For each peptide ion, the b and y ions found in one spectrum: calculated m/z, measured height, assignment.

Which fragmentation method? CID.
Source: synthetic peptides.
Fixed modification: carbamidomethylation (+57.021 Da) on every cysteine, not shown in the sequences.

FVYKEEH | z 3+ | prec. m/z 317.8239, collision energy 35
156.077 2 y1
207.585 2 y3^2+
247.144 12 b2
285.119 2 y2
353.164 100 y5^2+
402.698 57 y6^2+
414.162 4 y3
542.257 3 y4

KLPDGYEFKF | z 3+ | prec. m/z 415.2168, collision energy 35
166.086 10 y1
221.128 6 y3^2+
242.186 14 b2
285.650 24 y4^2+
294.181 6 y2
337.679 63 b6^2+
339.239 4 b3
367.181 16 y5^2+
395.692 8 y6^2+
402.200 57 b7^2+
441.250 90 y3
454.266 4 b4
475.735 4 b8^2+
501.732 16 y8^2+
511.287 37 b5
539.782 22 b9^2+
570.292 100 y4
674.351 18 b6
950.462 2 b8

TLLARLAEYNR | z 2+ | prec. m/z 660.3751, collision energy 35
215.139 6 b2
278.184 2 b5^2+
289.162 2 y2
328.223 4 b3
399.260 3 b4
434.766 9 b8^2+
452.225 58 y3
461.249 2 y7^2+
496.767 3 y8^2+
553.309 7 y9^2+
555.361 18 b5
573.319 1 b10^2+
581.268 12 y4
609.851 4 y10^2+
652.305 100 y5
668.445 3 b6
739.482 14 b7
765.389 34 y6
868.525 73 b8
1031.588 11 b9
1145.631 23 b10

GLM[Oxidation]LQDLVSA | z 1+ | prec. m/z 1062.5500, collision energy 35
389.239 1 y4
431.232 1 b4
559.291 4 b5
674.318 4 b6
745.409 1 y7
787.402 21 b7
886.470 100 b8
973.502 34 b9

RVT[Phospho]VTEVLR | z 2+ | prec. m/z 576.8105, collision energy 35
175.119 11 y1
256.177 13 b2
258.661 1 y4^2+
268.633 2 b4^2+
288.203 7 y2
319.157 1 b5^2+
383.678 2 b6^2+
387.271 30 y3
433.213 3 b7^2+
437.191 9 b3
449.226 4 y7^2+
489.755 8 b8^2+
498.760 20 y8^2+
516.314 14 y4
617.362 42 y5
637.307 2 b5
716.430 100 y6
766.349 16 b6
865.418 10 b7
897.444 7 y7
978.502 13 b8
996.513 4 y8

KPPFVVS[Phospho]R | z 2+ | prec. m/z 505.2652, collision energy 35
175.119 4 y1
226.155 13 b2
323.208 1 b3
342.117 4 y2
392.691 100 y6^2+
418.209 3 b7^2+
441.186 15 y3
470.276 6 b4
540.254 2 y4
569.345 3 b5
668.413 5 b6
687.323 8 y5
784.375 14 y6
881.428 3 y7

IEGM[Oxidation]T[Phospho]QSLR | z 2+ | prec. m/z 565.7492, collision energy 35
175.119 16 y1
243.134 26 b2
288.203 26 y2
300.155 2 b3
342.657 2 y5^2+
375.235 27 y3
416.175 3 y6^2+
444.686 51 y7^2+
447.191 9 b4
503.294 25 y4
509.207 36 y8^2+
684.308 10 y5
756.263 6 b6
831.343 3 y6
843.295 17 b7
888.365 100 y7
956.379 9 b8
1017.407 2 y8

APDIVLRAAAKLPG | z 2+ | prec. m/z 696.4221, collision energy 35
286.176 3 y3
414.271 1 y4
485.308 1 y5
496.277 4 b5
553.838 12 b11^2+
554.864 5 y11^2+
609.361 2 b6
610.380 100 b12^2+
612.377 3 y12^2+
658.906 4 b13^2+
660.904 3 y13^2+
765.462 1 b7
907.536 5 b9
978.573 7 b10
995.636 2 y10
1106.668 8 b11
1108.720 2 y11
1219.752 9 b12

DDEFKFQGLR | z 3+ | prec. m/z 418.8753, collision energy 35
175.119 1 y1
231.061 30 b2
237.145 2 y4^2+
310.679 6 y5^2+
345.224 16 y3
360.104 15 b3
374.727 26 y6^2+
391.671 3 b6^2+
448.261 100 y7^2+
455.701 3 b7^2+
473.283 4 y4
507.172 3 b4
512.782 81 y8^2+
570.296 6 y9^2+
620.352 2 y5
782.336 2 b6

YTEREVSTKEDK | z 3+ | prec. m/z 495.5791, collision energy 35
147.113 5 y1
260.142 1 y4^2+
262.140 32 y2
265.118 8 b2
275.635 1 b4^2+
310.666 6 y5^2+
340.156 5 b5^2+
354.182 16 y6^2+
389.690 8 b6^2+
391.182 6 y3
394.161 2 b3
403.716 54 y7^2+
433.206 10 b7^2+
468.238 6 y8^2+
483.730 95 b8^2+
519.277 6 y4
546.288 23 y9^2+
547.777 12 b9^2+
550.262 6 b4
610.810 77 y10^2+
612.299 70 b10^2+
620.325 21 y5
661.333 67 y11^2+
669.812 100 b11^2+
679.305 92 b5
707.357 36 y6
778.373 14 b6
806.425 3 y7
865.405 5 b7
966.453 6 b8

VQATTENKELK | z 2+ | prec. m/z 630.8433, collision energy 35
228.134 26 b2
260.197 28 y2
299.171 12 b3
389.239 5 y3
400.219 5 b4
481.761 5 y8^2+
501.267 5 b5
517.334 49 y4
557.791 19 b10^2+
581.309 33 y10^2+
760.420 14 y6
861.468 30 y7
872.447 5 b8
962.515 37 y8
1001.490 42 b9
1033.552 100 y9
1114.574 21 b10